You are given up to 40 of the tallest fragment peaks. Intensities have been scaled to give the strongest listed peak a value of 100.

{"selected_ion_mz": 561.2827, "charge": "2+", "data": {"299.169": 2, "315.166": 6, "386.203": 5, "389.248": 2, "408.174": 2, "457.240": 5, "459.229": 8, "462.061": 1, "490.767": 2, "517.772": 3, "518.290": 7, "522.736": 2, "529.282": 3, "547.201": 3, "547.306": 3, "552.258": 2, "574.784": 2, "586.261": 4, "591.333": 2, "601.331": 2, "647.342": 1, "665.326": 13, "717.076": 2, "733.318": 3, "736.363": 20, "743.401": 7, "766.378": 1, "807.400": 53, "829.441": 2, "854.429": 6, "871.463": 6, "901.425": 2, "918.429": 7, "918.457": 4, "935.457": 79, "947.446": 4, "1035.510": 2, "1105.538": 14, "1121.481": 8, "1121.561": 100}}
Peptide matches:
1. SVQAAM(ox)EK(hib)R, highly likely, 90%
PTMs: oxidation on M6 and hydroxyisobutyrylation on K8
Molecular formula: C45H80N14O17S
Mass error: -3.4 ppm
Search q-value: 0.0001
Species: Mus musculus
Measured neutral mass: 1120.551 Da
Order taken from the database: none
Peak identities:
- 389.248: y2
- 518.290: y3
- 665.326: y4
- 736.363: y5
- 807.400: y6
- 935.457: y7
- 517.772: y8++
- 315.166: b3
- 386.203: b4
- 457.240: b5
- 733.318: b7
- 947.446: b8
- 601.331: y4-CH4SO
- 743.401: y6-CH4SO
- 871.463: y7-CH4SO
- 918.429: y7-NH3
- 459.229: y7-H2O++
- 586.261: b6-H2O
- 529.282: precursor-CH4SO++
- 1121.561: precursor
- 299.169: internal VQA

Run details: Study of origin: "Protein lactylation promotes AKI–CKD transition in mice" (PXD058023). The sample is from Mus musculus. The proteins had been digested by trypsin. The instrument used was timsTOF Pro. Note that fragments of known charge are reported as if singly charged.